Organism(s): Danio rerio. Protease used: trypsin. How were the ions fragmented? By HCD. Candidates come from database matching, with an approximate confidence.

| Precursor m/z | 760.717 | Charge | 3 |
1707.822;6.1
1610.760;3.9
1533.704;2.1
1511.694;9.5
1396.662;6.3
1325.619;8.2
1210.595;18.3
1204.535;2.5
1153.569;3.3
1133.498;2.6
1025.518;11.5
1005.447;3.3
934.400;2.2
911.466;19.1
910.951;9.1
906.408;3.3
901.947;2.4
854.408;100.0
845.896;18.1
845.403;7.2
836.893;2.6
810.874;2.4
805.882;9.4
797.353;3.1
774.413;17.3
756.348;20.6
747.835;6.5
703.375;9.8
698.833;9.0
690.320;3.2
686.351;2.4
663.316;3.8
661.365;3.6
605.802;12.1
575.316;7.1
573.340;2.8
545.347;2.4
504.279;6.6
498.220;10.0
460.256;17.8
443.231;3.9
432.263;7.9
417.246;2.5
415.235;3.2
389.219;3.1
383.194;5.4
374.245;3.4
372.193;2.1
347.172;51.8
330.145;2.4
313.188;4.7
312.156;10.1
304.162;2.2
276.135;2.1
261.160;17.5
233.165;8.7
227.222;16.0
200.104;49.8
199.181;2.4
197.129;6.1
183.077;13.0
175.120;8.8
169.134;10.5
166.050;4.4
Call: AQFLIPVDADGQNHAQASLER [99%]
Chemical formula: C98H154N30O33
Matched intensity: 90%
Cleavages seen: 19 of 20
Species: Danio rerio
Neutral mass: 2279.129 Da
Marked peaks: 169.134 (int. PV-CO), 175.120 (y_1), 183.077 (b_2-NH3), 197.129 (int. PV), 200.104 (b_2), 233.165 (int. FL-CO), 261.160 (int. FL), 276.135 (int. QF), 304.162 (y_2), 312.156 (int. PVD), 330.145 (b_3-NH3), 347.172 (b_3), 374.245 (int. FLI), 383.194 (int. PVDA), 389.219 (int. QFL), 417.246 (y_3), 432.263 (a_4), 443.231 (b_4-NH3), 460.256 (b_4), 498.220 (int. PVDAD), 504.279 (y_4), 545.347 (a_5), 573.340 (b_5), 575.316 (y_5), 605.802 (y_11++), 663.316 (y_12++), 686.351 (y_6-NH3), 690.320 (y_13-NH3++), 698.833 (y_13++), 703.375 (y_6), 747.835 (y_14-NH3++), 756.348 (y_14++), 774.413 (y_7), 805.882 (y_15++), 845.403 (y_16-H2O++), 845.896 (y_16-NH3++), 854.408 (y_16++), 901.947 (y_17-H2O++), 910.951 (y_17++), 911.466 (y_8), 1025.518 (y_9), 1153.569 (y_10), 1210.595 (y_11), 1325.619 (y_12), 1396.662 (y_13), 1511.694 (y_14), 1610.760 (y_15), 1707.822 (y_16)